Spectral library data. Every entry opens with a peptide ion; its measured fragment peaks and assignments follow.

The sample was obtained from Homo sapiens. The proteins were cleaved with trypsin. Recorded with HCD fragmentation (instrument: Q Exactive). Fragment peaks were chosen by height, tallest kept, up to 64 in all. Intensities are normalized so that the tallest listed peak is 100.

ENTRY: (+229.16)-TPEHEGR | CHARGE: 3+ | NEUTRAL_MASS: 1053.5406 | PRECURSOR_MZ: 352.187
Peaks
[157.108, 2] (y1-H2O)
[157.125, 2]
[158.092, 16] (y1-NH3)
[167.081, 2]
[173.150, 6]
[175.119, 33] (y1)
[175.156, 2]
[181.097, 2] (y3++)
[188.159, 3]
[200.641, 15]
[215.114, 8] (y2-NH3)
[221.103, 3]
[227.103, 3] (int PE)
[229.166, 2]
[230.126, 2]
[230.170, 47] (cleaved tag)
[232.140, 46] (y2)
[239.113, 4] (int EH-CO)
[244.832, 2]
[247.197, 2]
[247.644, 2]
[248.180, 9]
[249.098, 8] (int EH-H2O)
[249.624, 19] (y4++)
[259.196, 2]
[267.108, 9] (int EH)
[282.159, 3]
[283.140, 2]
[287.191, 21]
[300.700, 2]
[303.223, 25] (a1)
[306.117, 2]
[308.684, 2]
[313.208, 3]
[324.687, 9]
[326.146, 4]
[331.218, 100] (b1)
[336.718, 9]
[343.173, 7] (y3-H2O)
[343.254, 2]
[343.558, 4]
[344.156, 4] (y3-NH3)
[347.689, 4] (b4++)
[356.737, 4]
[361.182, 55] (y3)
[364.754, 2]
[376.275, 2]
[381.254, 2]
[384.244, 2]
[387.565, 2]
[391.242, 2]
[396.916, 2]
[438.207, 3]
[446.718, 8]
[481.216, 2] (y4-NH3)
[485.294, 3]
[498.242, 21] (y4)
[529.317, 26] (a3)
[557.313, 40] (b3)
[609.272, 2] (y5-H2O)
[627.285, 8] (y5)
[755.677, 2]
[767.981, 2]
[825.055, 2]
ID confidence: 0.99

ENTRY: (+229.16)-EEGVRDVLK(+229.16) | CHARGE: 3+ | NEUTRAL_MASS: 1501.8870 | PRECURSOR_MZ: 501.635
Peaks
[120.081, 10]
[173.150, 9]
[175.119, 14]
[176.159, 14]
[187.108, 4]
[188.160, 11]
[218.150, 3]
[219.147, 8]
[230.170, 96] (cleaved tag)
[248.181, 100]
[255.109, 8]
[276.167, 85]
[295.208, 10]
[309.205, 8]
[315.260, 8]
[331.218, 3] (a1)
[343.255, 14]
[359.213, 17] (b1)
[376.276, 80] (y1)
[376.739, 28]
[390.737, 11]
[400.727, 10] (b5++)
[409.733, 13]
[422.249, 14]
[442.322, 18]
[450.274, 25]
[458.241, 25] (b6++)
[464.271, 12]
[488.255, 21] (b2)
[489.360, 41] (y2)
[499.787, 6]
[505.320, 16]
[508.327, 18] (y7++)
[541.392, 11]
[545.278, 35] (b3)
[550.315, 3]
[564.312, 9] (b8++)
[572.850, 15] (y8++)
[573.318, 22]
[576.355, 19]
[588.431, 22] (y3)
[602.334, 4]
[612.430, 4]
[616.350, 9] (a4)
[637.368, 13]
[644.346, 22] (b4)
[661.372, 7]
[664.375, 8]
[664.878, 11]
[672.885, 22]
[673.386, 75]
[673.945, 3]
[703.455, 20] (y4)
[723.423, 10]
[727.456, 36]
[780.467, 4]
[898.450, 26] (b6-NH3)
[927.536, 10]
[997.517, 3] (b7-NH3)
[1098.587, 10]
[1186.642, 10]
[1188.644, 22]
[1192.657, 4]
[1194.659, 11]
ID confidence: 0.99